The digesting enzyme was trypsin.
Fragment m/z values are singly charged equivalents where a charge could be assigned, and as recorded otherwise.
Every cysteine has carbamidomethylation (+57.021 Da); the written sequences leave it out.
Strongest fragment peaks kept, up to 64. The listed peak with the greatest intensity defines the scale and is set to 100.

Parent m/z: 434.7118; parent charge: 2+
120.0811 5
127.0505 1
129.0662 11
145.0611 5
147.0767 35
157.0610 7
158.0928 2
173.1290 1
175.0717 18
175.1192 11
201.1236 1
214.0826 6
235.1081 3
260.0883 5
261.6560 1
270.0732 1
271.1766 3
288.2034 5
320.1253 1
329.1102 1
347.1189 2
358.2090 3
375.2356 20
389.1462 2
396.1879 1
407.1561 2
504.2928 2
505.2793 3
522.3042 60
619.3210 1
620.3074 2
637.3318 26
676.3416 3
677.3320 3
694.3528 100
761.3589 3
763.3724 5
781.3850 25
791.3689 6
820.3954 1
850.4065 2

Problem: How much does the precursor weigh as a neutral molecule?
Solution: That works out to 867.409 Da: (m/z − 1.00728) × 2.

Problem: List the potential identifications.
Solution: SSGDFSLR - 99%

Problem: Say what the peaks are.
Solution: 120.0811 imm. F | 127.0505 SG-H2O internal | 145.0611 SG internal | 147.0767 a2 | 157.0610 b2-H2O | 158.0928 y1-NH3 | 173.1290 SL-CO internal | 175.0717 b2 | 175.1192 y1 | 201.1236 SL internal | 214.0826 b3-H2O | 235.1081 FS internal | 260.0883 SGD internal | 261.6560 y4^2 | 271.1766 y2-NH3 | 288.2034 y2 | 320.1253 GDF internal | 329.1102 b4-H2O | 347.1189 b4 | 358.2090 y3-NH3 | 375.2356 y3 | 407.1561 SGDF internal | 504.2928 y4-H2O | 505.2793 y4-NH3 | 522.3042 y4 | 619.3210 y5-H2O | 620.3074 y5-NH3 | 637.3318 y5 | 676.3416 y6-H2O | 677.3320 y6-NH3 | 694.3528 y6 | 763.3724 y7-H2O | 781.3850 y7

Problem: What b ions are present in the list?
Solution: b2 and b4.

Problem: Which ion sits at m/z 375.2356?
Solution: At m/z 375.2356: y3, corresponding to the last 3 residues (SLR), charge 1+.

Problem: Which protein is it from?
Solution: NADH dehydrogenase [ubiquinone] 1 alpha subcomplex subunit 8 (LOC113504103, A0A7E5WMV1, Trichoplusia ni), residues 94 to 101.

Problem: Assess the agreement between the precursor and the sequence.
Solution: Calculated m/z: 434.7116; error: +0.5 ppm.